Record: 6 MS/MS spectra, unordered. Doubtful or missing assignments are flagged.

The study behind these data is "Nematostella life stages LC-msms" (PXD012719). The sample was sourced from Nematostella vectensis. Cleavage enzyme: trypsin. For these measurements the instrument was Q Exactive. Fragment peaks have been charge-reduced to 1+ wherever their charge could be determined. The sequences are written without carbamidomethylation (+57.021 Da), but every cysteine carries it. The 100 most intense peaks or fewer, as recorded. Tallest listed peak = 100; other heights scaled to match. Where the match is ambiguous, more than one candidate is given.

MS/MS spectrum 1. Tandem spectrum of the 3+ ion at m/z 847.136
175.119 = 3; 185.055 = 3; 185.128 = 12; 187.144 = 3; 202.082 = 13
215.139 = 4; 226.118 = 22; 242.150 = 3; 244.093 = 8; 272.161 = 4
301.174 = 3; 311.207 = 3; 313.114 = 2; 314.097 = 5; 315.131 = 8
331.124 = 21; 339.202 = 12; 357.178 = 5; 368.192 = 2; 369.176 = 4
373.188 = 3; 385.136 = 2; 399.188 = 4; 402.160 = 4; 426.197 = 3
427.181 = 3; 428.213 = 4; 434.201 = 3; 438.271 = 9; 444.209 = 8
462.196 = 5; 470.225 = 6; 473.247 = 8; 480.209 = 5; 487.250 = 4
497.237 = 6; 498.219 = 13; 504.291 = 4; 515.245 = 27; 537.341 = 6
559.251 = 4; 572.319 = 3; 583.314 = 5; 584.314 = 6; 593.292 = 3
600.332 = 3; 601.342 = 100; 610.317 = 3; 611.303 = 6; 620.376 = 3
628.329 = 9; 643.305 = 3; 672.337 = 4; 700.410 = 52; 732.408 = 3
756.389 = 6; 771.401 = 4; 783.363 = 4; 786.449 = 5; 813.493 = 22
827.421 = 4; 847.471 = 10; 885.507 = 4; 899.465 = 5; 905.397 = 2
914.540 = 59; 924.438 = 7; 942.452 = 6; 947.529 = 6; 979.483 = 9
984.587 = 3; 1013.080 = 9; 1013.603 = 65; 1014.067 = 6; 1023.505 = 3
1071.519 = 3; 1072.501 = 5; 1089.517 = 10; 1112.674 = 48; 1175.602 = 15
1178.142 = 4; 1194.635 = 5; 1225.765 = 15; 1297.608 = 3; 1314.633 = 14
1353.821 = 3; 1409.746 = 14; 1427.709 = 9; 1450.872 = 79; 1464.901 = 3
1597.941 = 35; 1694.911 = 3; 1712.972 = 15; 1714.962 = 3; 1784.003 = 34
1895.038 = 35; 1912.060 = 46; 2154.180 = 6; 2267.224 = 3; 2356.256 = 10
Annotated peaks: y5 = 601.342, y13 = 1450.872, y9 = 1013.603, y8 = 914.540, y6 = 700.410, y10 = 1112.674, y17 = 1912.060, y17-NH3 = 1895.038, y14 = 1597.941, y16 = 1784.003, b5 = 515.245, y7 = 813.493, internal-PQ = 226.118, internal-SNE = 331.124, y11 = 1225.765, y15 = 1712.972, b12 = 1314.633, internal-SN = 202.082, b5-NH3 = 498.219, internal-PQI = 339.202, b2 = 185.128, b10 = 1089.517, y18(2+) = 1013.080, internal-PQIV = 438.271, b13 = 1427.709, b6 = 628.329, internal-NE = 244.093, internal-LSNE = 444.209, internal-QAD = 315.131, b9-H2O = 924.438, y17-H2O(2+) = 947.529, b7 = 756.389, b9 = 942.452, b5-H2O = 497.237, y19 = 2154.180, b6-NH3 = 611.303, y5-NH3 = 584.314, internal-PQIVV = 537.341, internal-NEI = 357.178, internal-QADF = 462.196, b10-NH3 = 1072.501, a5 = 487.250, b3 = 272.161, b8 = 827.421, y21(2+) = 1178.142, y4 = 504.291, internal-TI = 215.139, internal-IQAD = 428.213, b4-NH3 = 369.176, internal-IQ = 242.150, internal-FPQ = 373.188, a6 = 600.332, b12-NH3 = 1297.608, y5(2+) = 301.174, b10-H2O = 1071.519, b6-H2O = 610.317, y12 = 1353.821, internal-TI-CO = 187.144, internal-SNE-H2O = 313.114, b4-H2O = 368.192
Putative peptide: ALSNEIQADFPQIVVTIVPSNRK
Probability correct: 99%
Theoretical neutral mass: 2538.3806 Da | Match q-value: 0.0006 | Order not fixed by the main ion series: A1-L2, S20-K23

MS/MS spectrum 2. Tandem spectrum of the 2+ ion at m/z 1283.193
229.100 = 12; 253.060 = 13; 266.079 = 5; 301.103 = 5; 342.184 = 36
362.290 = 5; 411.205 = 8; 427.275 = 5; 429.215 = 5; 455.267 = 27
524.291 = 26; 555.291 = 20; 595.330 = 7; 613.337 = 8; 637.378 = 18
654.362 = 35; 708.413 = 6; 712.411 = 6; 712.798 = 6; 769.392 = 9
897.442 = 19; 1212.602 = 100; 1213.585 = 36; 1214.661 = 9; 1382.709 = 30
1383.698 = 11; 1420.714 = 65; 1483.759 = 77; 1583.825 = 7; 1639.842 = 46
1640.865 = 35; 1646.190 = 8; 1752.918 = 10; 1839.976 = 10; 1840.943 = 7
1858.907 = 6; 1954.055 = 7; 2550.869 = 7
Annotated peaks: y12 = 1212.602, y15 = 1483.759, y17 = 1639.842, internal-IPM = 342.184, y6 = 654.362, y14 = 1382.709, internal-IPMI = 455.267, y5 = 555.291, y9 = 897.442, internal-PM = 229.100, y18 = 1752.918, y19 = 1839.976, y7 = 769.392, b6 = 613.337, b6-H2O = 595.330, b7-H2O = 708.413, internal-SIPM = 429.215
Putative peptide: ASIPMILSLGVTGLPFAGADVGGFFK
Probability correct: 90%
Theoretical neutral mass: 2564.3713 Da | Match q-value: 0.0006 | Protein's organism: Nematostella vectensis | Order not fixed by the main ion series: A1-I6, G10-V11, G13-L14, P15-A17, G18-A19, G22-K26

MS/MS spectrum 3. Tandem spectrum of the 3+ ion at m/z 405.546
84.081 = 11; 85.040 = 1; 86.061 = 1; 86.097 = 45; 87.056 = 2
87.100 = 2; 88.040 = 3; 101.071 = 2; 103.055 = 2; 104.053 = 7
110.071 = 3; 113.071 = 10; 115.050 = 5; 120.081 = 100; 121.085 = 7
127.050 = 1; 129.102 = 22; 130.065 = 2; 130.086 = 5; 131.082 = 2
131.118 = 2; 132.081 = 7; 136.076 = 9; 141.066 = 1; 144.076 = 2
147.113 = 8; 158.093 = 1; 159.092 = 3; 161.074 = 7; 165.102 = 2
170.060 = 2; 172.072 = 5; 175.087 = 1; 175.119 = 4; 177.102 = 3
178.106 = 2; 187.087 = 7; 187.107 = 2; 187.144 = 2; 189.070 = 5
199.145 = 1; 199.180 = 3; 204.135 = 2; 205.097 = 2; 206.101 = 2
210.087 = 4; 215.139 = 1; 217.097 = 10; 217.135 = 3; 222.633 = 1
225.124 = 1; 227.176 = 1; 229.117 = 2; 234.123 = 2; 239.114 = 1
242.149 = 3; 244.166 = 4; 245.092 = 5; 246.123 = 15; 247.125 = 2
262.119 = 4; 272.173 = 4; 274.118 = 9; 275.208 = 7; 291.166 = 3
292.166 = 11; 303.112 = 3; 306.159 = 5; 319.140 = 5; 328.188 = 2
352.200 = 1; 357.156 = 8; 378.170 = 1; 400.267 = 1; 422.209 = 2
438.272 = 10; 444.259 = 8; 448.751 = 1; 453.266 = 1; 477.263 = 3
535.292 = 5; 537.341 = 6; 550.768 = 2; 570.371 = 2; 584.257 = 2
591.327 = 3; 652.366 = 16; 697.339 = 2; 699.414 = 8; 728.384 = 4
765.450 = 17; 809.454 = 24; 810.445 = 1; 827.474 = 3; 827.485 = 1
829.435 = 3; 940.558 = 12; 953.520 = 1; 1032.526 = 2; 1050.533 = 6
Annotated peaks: no ion series assigned
Putative peptide: no confident match

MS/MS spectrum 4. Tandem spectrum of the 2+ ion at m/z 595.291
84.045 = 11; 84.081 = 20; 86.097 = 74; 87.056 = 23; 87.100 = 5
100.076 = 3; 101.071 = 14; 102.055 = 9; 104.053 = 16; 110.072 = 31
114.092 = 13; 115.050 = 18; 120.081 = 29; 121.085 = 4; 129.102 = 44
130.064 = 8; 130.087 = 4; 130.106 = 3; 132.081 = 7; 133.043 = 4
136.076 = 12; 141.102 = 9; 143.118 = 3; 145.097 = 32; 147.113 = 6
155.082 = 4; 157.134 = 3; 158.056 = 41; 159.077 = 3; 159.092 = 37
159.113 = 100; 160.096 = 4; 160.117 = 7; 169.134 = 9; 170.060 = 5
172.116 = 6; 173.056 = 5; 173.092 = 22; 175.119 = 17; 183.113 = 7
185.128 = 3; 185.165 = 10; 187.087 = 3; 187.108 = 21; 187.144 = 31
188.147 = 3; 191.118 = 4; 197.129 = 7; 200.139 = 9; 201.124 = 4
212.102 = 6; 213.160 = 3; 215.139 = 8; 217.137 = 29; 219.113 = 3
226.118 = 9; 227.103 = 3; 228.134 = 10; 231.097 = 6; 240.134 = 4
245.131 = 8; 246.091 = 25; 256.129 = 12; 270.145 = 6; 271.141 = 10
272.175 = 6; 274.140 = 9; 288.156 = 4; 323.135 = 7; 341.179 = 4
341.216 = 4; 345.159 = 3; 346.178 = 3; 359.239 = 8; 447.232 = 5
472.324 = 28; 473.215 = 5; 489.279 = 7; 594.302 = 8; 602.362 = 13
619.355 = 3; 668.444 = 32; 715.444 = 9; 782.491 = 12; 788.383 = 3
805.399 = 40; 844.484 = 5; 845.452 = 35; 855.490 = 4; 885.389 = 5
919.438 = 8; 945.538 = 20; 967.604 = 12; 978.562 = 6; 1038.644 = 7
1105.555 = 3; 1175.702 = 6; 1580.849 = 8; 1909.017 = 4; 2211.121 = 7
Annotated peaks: no ion series assigned
Putative peptide: none found

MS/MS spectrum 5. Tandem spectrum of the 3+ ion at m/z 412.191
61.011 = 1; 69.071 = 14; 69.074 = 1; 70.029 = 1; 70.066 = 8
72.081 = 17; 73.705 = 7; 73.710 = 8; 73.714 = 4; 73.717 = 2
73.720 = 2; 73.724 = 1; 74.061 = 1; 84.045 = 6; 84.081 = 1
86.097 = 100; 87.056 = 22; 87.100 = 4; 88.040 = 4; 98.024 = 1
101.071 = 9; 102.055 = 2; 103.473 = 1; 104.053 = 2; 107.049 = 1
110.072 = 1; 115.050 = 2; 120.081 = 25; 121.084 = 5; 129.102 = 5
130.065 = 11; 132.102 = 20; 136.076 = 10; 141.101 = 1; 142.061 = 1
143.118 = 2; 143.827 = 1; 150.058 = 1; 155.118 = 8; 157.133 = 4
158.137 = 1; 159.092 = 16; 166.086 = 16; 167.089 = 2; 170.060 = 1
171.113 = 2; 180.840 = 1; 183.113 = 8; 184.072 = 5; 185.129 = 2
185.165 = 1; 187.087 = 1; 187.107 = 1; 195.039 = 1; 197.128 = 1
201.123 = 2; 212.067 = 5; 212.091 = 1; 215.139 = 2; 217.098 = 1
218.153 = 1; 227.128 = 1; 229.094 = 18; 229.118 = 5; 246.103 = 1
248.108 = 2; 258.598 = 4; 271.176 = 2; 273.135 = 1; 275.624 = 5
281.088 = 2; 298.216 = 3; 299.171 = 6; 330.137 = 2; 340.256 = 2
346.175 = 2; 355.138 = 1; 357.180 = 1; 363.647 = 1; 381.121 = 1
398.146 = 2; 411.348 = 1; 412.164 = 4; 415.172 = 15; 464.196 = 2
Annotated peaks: no ion series assigned
Putative peptide: no confident match

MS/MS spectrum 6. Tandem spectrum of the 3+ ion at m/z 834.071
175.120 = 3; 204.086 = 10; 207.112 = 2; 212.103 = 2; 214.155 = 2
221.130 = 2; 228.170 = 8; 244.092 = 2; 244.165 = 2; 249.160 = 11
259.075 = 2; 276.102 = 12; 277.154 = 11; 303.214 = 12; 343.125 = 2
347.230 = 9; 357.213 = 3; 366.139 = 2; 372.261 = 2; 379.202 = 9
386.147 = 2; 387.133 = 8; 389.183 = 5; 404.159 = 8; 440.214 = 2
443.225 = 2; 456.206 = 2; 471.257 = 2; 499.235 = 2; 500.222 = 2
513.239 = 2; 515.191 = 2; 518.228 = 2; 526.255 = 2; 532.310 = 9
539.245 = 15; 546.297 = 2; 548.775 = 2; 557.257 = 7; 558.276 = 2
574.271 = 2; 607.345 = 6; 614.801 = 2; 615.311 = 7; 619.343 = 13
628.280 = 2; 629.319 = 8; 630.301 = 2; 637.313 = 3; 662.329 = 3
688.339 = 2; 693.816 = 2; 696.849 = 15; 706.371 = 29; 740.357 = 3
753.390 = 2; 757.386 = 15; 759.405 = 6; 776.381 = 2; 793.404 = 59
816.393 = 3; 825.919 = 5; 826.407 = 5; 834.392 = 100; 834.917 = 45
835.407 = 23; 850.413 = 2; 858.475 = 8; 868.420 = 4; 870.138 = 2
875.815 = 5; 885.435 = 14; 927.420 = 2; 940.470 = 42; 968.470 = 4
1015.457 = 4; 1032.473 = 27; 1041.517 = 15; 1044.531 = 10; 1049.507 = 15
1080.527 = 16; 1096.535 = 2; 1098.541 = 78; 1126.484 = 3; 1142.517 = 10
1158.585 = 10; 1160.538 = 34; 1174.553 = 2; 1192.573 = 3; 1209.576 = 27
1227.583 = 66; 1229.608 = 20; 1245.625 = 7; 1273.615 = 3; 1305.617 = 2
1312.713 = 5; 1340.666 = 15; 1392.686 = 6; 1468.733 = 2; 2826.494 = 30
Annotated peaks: no ion series assigned
Putative peptide: no confident match